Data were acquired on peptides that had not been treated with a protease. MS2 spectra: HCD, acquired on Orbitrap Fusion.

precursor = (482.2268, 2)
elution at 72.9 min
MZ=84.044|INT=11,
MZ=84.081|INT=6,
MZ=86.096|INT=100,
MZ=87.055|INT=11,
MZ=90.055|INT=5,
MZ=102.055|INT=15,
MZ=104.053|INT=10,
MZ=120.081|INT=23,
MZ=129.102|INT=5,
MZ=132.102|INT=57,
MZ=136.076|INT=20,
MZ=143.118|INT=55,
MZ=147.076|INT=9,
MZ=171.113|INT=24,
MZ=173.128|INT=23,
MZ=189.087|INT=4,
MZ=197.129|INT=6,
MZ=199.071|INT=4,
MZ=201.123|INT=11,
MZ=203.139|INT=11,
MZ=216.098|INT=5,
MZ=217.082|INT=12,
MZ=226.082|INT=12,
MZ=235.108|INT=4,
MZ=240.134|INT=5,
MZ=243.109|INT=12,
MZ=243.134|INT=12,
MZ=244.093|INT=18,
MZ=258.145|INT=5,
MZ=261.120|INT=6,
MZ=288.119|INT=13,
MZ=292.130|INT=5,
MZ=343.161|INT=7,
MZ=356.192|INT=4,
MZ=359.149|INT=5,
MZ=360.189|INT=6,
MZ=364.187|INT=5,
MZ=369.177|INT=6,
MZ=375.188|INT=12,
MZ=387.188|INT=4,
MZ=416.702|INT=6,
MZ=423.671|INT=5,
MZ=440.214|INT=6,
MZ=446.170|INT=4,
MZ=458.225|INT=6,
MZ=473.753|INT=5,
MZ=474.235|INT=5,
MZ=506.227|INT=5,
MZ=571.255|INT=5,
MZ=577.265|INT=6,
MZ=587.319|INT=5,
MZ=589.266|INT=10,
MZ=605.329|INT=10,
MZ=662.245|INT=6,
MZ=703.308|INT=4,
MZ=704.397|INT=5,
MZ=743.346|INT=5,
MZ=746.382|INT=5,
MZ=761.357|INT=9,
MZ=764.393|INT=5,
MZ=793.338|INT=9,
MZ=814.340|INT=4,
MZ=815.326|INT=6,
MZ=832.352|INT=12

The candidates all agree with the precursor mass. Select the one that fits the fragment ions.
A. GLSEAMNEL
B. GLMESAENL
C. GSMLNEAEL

(A)

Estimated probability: 99%
Peak labels: 84.04 (imm. E-H2O); 86.10 (imm. L/I); 87.06 (imm. N); 102.06 (imm. E); 104.05 (imm. M); 132.10 (y1); 143.12 (a2); 171.11 (b2); 189.09 (int. SE-CO); 199.07 (int. SE-H2O); 216.10 (int. NE-CO); 217.08 (int. SE); 226.08 (int. NE-H2O); 240.13 (b3-H2O); 243.13 (y2-H2O); 244.09 (int. NE); 258.15 (b3); 288.12 (int. SEA); 369.18 (b4-H2O); 375.19 (y3); 387.19 (b4); 440.21 (b5-H2O); 446.17 (int. EAMN); 458.23 (b5); 506.23 (y4); 571.26 (b6-H2O); 577.27 (y5); 589.27 (b6); 703.31 (b7); 793.34 (y7); 814.34 (b8-H2O); 815.33 (b8-NH3); 832.35 (b8)
Probable co-eluting peptide: SLYAGLVNGA/2 at m/z 482.76, with 90.06 (y1); 147.08 (y2); 201.12 (b2); 261.12 (y3); 360.19 (y4); 364.19 (b3); 605.33 (b6); 704.40 (b7); 764.39 (y8)